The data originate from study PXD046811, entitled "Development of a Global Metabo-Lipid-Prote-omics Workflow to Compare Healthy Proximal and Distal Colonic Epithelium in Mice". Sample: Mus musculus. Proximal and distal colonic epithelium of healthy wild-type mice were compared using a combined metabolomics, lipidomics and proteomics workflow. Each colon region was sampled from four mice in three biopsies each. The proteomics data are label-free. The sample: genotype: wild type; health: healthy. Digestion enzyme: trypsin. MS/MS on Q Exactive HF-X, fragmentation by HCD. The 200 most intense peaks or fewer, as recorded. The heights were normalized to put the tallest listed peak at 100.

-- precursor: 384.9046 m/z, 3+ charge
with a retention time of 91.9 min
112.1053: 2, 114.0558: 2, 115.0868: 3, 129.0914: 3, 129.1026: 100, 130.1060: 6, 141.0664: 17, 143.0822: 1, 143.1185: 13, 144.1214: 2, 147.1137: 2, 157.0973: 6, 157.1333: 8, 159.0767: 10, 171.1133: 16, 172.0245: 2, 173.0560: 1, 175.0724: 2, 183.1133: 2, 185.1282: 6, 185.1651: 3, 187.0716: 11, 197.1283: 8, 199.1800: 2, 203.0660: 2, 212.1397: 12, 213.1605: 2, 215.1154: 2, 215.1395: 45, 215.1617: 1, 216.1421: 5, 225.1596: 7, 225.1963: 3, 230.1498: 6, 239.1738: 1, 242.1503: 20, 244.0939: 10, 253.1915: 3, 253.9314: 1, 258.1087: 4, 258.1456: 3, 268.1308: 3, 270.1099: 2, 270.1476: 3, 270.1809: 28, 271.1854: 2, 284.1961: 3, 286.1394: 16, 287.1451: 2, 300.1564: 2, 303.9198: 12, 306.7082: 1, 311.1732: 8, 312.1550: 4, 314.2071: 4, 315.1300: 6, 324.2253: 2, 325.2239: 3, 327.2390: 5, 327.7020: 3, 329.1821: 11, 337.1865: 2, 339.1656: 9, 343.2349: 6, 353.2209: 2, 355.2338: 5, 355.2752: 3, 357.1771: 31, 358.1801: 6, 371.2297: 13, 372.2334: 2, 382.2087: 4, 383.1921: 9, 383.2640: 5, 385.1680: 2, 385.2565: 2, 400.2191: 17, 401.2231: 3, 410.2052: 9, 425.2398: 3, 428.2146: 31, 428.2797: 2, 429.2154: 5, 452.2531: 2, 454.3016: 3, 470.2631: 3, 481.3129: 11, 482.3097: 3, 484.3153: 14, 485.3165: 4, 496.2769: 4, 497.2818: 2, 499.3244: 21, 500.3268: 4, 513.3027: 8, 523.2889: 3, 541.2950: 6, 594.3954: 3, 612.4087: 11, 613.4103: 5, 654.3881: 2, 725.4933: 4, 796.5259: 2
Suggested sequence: ADGALLPIGVVK (0.60); alternatively ADGALLIPGVVK (0.25)
Peaks accounted for (best match):
129.10  y1-H2O
428.21  b5
400.22  a5
612.41  y6
187.07  b2
244.09  b3
159.08  a2
410.21  b5-H2O
513.30  a6
541.30  b6
130.11  y1-H2O M+1
315.13  b4
429.22  b5 M+1
613.41  y6 M+1
327.24  y3-H2O
725.49  y7
401.22  a5 M+1
523.29  b6-H2O
147.11  y1
306.71  y6 2+